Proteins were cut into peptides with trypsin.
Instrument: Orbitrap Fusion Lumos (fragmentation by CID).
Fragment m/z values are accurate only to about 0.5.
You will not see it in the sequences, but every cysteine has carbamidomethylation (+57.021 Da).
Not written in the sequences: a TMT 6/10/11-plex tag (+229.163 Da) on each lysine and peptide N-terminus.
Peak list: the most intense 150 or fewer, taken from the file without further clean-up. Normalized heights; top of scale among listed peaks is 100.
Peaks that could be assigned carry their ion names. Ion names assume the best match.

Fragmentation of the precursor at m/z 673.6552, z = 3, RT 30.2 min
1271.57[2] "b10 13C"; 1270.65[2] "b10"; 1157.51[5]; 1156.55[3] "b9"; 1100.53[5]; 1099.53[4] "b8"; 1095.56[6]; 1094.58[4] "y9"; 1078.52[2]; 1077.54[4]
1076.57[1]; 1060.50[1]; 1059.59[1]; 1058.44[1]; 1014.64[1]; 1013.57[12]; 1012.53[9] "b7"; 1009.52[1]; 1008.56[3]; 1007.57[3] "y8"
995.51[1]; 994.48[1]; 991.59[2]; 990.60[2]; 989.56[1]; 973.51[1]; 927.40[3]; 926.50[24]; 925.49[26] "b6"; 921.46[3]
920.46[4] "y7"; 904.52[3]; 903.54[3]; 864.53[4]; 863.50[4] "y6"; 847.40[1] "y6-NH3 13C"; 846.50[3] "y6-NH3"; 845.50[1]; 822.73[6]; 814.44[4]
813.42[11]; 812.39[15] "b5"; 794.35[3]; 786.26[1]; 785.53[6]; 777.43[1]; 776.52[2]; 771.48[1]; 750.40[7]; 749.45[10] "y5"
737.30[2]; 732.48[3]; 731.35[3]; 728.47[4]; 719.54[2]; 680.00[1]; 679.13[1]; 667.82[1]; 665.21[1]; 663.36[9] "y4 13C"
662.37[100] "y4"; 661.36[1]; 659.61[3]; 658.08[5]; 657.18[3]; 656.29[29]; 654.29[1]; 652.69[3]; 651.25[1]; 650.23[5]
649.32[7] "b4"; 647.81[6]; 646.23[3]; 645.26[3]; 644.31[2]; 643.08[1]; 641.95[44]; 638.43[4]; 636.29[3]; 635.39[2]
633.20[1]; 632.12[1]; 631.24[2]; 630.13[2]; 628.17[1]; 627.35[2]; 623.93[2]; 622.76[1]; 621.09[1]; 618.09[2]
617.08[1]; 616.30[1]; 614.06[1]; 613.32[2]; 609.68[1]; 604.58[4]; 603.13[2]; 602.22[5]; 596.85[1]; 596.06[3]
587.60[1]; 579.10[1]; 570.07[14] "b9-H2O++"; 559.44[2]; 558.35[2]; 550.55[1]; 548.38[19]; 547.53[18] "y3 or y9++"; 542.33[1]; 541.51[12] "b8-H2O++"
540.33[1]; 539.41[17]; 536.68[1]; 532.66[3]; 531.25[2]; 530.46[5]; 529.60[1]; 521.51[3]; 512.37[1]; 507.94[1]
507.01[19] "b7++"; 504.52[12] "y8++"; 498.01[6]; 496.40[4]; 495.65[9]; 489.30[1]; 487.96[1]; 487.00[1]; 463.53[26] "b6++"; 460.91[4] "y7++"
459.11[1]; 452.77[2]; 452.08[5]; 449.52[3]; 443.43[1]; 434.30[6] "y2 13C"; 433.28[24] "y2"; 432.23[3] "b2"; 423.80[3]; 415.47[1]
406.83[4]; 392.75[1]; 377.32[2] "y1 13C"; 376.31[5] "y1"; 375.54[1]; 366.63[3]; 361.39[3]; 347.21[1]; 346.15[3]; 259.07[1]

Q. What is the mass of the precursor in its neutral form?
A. Neutral mass: 2017.944 Da; formula: (m/z − 1.00728) × 3.

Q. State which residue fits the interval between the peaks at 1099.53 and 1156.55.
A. The peaks are 57.02 apart, matching glycine (G) with residue mass 57.02.

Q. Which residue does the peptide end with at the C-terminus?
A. It is lysine (K).

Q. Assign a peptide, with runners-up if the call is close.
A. DSGCYISSGNSDNGK (99%)

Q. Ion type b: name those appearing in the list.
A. b2, b4, b5, b6, b7, b8, b9 and b10.